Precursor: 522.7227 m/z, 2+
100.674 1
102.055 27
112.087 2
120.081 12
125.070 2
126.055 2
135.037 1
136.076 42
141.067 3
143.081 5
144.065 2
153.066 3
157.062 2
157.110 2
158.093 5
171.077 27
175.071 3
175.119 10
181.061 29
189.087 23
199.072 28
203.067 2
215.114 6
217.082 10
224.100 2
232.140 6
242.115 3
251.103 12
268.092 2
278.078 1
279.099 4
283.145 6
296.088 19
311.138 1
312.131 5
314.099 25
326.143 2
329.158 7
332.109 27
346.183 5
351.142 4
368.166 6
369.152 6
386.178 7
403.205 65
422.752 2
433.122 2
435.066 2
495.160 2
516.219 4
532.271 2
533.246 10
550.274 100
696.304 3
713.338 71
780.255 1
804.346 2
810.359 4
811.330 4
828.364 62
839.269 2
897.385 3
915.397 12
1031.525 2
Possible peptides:
- [+42.0106]-SSDYFGNGR | near certain, 99%
Chemical formula: C44H61N13O17
Monoisotopic mass: 1043.4308 Da
Precursor mass error: +0.0 ppm
Explained intensity: 81%
Cleavages seen: 8 of 8
Precursor neutral mass: 1043.431 Da
Order not shown by the fragments: none
Fragment assignments: 102.06 -> a_1, 112.09 -> Imm-R-NH3, 120.08 -> Imm-F, 136.08 -> Imm-Y, 157.11 -> y_1-H2O, 158.09 -> y_1-NH3, 175.07 -> internal-SD-CO, 175.12 -> y_1, 189.09 -> a_2, 199.07 -> b_2-H2O, 203.07 -> internal-SD, 215.11 -> y_2-NH3, 217.08 -> b_2, 232.14 -> y_2, 251.10 -> internal-DY-CO, 279.10 -> internal-DY, 283.15 -> internal-YF-CO, 311.14 -> internal-YF, 314.10 -> b_3-H2O, 329.16 -> y_3-NH3, 332.11 -> b_3, 346.18 -> y_3, 386.18 -> y_4-NH3, 403.21 -> y_4, 533.25 -> y_5-NH3, 550.27 -> y_5, 696.30 -> y_6-NH3, 713.34 -> y_6, 810.36 -> y_7-H2O, 811.33 -> y_7-NH3, 828.36 -> y_7, 897.39 -> y_8-H2O, 915.40 -> y_8

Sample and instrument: This sample is of Homo sapiens origin. Digest: trypsin. Fragmented by HCD.